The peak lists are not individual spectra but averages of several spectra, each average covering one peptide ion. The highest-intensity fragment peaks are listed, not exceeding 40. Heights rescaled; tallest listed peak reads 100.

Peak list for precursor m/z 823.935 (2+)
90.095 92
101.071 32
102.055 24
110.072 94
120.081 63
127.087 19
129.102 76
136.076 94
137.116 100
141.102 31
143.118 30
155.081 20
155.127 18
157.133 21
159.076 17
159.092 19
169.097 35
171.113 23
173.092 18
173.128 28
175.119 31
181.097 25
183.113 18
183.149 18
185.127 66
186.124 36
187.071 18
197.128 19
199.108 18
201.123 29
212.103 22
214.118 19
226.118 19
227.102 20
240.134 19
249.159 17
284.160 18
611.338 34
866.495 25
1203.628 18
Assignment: LSTAASSYAALPETVR(+10), good, 90%
Mods: a heavy SILAC label on R16
Calculated mass: 1645.8551 Da
Species: Escherichia coli
Fragment annotation: 102.06 (immonium E), 136.08 (immonium Y), 173.13 (a2), 183.11 (b2-H2O), 185.13 (y1), 201.12 (b2), 284.16 (b3-H2O), 611.34 (y5), 866.50 (y8), 1203.63 (y11)

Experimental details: Sample species: Escherichia coli. The method of fragmentation was HCD.